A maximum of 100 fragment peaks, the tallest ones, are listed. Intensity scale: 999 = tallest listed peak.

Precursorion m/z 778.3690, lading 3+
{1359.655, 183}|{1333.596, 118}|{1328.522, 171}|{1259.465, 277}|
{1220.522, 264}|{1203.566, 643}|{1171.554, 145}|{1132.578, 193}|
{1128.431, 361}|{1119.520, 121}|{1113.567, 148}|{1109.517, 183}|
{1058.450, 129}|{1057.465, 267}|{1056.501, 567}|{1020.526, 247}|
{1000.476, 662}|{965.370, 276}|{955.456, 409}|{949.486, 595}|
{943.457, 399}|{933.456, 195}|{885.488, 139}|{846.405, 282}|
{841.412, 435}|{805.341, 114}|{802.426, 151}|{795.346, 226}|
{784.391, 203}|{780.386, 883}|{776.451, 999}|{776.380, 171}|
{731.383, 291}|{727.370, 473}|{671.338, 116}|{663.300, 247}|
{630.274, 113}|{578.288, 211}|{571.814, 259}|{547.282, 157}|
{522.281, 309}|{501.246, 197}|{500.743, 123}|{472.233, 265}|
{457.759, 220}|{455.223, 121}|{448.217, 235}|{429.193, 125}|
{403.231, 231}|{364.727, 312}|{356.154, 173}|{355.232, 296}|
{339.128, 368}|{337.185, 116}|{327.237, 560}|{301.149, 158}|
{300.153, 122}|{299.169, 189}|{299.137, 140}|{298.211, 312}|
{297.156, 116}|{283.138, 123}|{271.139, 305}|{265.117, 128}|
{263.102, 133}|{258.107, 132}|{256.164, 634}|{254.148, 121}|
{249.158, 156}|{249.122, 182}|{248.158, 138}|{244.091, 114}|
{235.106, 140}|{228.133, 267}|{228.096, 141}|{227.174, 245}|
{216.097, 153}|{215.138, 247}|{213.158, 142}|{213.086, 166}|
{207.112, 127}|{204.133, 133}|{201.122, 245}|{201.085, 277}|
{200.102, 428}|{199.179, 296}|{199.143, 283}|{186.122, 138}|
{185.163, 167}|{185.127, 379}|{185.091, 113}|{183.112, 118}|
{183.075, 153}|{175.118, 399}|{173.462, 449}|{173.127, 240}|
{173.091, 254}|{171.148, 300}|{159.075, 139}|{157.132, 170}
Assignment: AEEDGKPC[Carbamidomethyl]VAYIGPN[Deamidated]GAGHYVK - tentative
Neutral mass: 2332.085 Da
Matched peaks: y10 1000.476 | y9 943.457 | y7 731.383 | y8 846.405 | b2 201.085 | b10 1057.465 | y9²⁺ 472.233 | b11 1220.522 | a2 173.091 | b2-H2O 183.075 | y11 1113.567 | y10²⁺ 500.743 | b12 1333.596 | b6 630.274

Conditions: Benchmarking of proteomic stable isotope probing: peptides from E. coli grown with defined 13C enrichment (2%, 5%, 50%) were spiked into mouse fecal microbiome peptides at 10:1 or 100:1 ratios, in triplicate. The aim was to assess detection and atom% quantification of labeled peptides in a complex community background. The digesting enzyme was trypsin. The measurements used Orbitrap Fusion as the mass spectrometer and HCD for fragmentation.